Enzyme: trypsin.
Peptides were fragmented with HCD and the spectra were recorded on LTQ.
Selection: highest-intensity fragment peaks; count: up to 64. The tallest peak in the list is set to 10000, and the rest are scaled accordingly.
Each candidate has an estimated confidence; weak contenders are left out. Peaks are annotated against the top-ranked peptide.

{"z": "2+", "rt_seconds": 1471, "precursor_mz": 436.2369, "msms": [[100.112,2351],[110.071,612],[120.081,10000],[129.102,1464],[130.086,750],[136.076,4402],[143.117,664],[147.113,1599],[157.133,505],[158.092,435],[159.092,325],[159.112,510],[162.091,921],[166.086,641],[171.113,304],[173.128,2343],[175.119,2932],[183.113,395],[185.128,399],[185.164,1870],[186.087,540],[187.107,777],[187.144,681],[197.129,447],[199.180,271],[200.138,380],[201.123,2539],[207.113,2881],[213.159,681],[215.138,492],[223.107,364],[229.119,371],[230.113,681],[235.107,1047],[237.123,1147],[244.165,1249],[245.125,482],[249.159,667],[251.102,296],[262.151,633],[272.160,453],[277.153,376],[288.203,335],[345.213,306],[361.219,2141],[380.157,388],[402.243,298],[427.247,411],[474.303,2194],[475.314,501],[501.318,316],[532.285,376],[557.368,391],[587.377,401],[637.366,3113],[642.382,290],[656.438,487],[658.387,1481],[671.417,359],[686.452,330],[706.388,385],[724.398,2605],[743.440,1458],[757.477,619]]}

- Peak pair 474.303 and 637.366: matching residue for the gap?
  The difference is 163.063, which corresponds to tyrosine (Y), residue mass 163.063.

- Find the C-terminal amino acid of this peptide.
  Arginine, symbol R.

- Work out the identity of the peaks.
  175.119 = y(1)+ +R; 262.151 = y(2)+ +S; 361.219 = y(3)+ +V; 474.303 = y(4)+ +L; 637.366 = y(5)+ +Y; 724.398 = y(6)+ +S; 235.107 = b(2)+ +FS; 158.092 = y(1)-NH3+; 245.125 = y(2)-NH3+; 706.388 = y(6)-H2O+; 380.157 = b(3)-H2O+; 207.113 = a(2)+; 159.112 = internal VS-CO; 185.164 = internal LV-CO; 187.107 = internal VS; 213.159 = internal LV; 223.107 = internal SY-CO; 249.159 = internal YL-CO; 251.102 = internal SY; 277.153 = internal YL; 120.081 = immonium F; 136.076 = immonium Y

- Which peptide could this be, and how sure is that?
  FSYLVSR
Assignment confidence: 99%
Alternatives: none
Another precursor seems to contribute: ITVLVTPK, charge 2, m/z 435.79; its peaks: 147.113 = y(1)+; 215.138 = b(2)+; 244.165 = y(2)+; 345.213 = y(3)+; 557.368 = y(5)+; 656.438 = y(6)+; 757.477 = y(7)+